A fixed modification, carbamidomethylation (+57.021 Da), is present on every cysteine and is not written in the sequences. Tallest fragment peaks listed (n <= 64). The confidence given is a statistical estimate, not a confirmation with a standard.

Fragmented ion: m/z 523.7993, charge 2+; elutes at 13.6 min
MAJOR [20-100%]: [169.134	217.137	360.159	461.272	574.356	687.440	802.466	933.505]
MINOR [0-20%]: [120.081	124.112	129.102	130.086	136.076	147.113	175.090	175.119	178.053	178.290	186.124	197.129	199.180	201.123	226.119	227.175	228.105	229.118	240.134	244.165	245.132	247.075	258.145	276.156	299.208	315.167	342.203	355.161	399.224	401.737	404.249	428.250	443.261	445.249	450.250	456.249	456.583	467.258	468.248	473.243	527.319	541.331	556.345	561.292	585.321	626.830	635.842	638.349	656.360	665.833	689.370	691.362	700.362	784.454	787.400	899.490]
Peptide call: LMDIIGKEK
Estimated confidence: almost certain
Not ruled out: n/a
Modifications: none; Molecular formula: C46H83N11O14S; Calculated mass: 1045.5842 Da; Backbone bonds with an ion: 8 of 8; Protein's organism: Mus musculus; Measured neutral mass: 1045.584 Da
Fragment matches:
m/z 129.102: y1-H2O
m/z 130.086: y1-NH3
m/z 147.113: y1
m/z 186.124: internal GK
m/z 199.180: internal II-CO
m/z 201.123: internal DI-CO
m/z 217.137: a2
m/z 227.175: internal II
m/z 229.118: internal DI
m/z 245.132: b2
m/z 247.075: internal MD
m/z 258.145: y2-H2O
m/z 276.156: y2
m/z 299.208: internal IGK
m/z 315.167: internal GKE
m/z 342.203: internal DII
m/z 360.159: b3
m/z 399.224: internal DIIG
m/z 401.737: y7²⁺
m/z 404.249: y3
m/z 428.250: internal IGKE
m/z 443.261: y4-H2O
m/z 445.249: a4
m/z 461.272: y4
m/z 467.258: y8²⁺
m/z 473.243: b4
m/z 556.345: y5-H2O
m/z 574.356: y5
m/z 687.440: y6
m/z 784.454: y7-H2O
m/z 802.466: y7
m/z 933.505: y8

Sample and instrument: The biological source of the sample is Mus musculus. Recorded for this sample: material: chromatoid body from testis; genotype: control (Smg6 floxed, Ngn3-Cre negative); extract: DDX4 immunoprecipitation (chromatoid body isolation). The protease used was trypsin. Precursors were fragmented using HCD; instrument: LTQ Orbitrap Elite.